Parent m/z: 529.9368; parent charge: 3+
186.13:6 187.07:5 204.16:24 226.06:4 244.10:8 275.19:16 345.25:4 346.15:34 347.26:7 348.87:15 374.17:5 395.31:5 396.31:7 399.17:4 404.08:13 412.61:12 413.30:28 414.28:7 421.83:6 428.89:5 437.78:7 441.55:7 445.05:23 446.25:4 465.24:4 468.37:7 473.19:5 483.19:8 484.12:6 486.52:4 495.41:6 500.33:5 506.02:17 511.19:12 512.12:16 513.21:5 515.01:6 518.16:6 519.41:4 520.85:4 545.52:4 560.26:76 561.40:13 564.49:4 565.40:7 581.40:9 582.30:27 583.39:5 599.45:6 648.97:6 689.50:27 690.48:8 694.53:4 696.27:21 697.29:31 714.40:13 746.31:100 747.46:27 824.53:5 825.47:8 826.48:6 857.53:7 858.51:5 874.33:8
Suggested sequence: (+57.02)-QVKSVDQGEDVAAGK
Match confidence: moderate
Observed mass: 1586.789 Da
Interpreted peaks: y2 at 204.16; y3 at 275.19; y4 at 346.15; y6 at 560.26; y7(2+) at 345.25; y8 at 746.31; y9 at 874.33; y9(2+) at 437.78; y10(2+) at 495.41; b3 at 413.30; b4 at 500.33; b5 at 599.45; b6 at 714.40; b7(2+) at 421.83; b4-17 at 483.19; b5-18 at 581.40; b5-17 at 582.30; b6-18 at 696.27; b6-17 at 697.29; b7-18(2+) at 412.61; b3 M+1 at 414.28; y6 M+1 at 561.40; b5-17 M+1 at 583.39; y8 M+1 at 747.46

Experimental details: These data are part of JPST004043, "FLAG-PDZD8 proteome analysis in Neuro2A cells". This sample is of Mus musculus origin. The study identifies proteins that bind PDZD8 in mouse Neuro2A cells. FLAG-PDZD8 complexes were purified with anti-FLAG antibody from cells stably expressing FLAG-PDZD8 or a control vector, and peptides found in the control were subtracted from those in the FLAG-PDZD8 pull-down. Conditions of this sample: strain: Neuro2A; material: anti-FLAG immunoprecipitate from whole cell extract; extract: anti-FLAG affinity purification, SDS-PAGE. For digestion, trypsin was used. The mass spectrometer used for acquisition was LTQ Orbitrap. Fragment masses are of low resolution, good to about 0.5 m/z.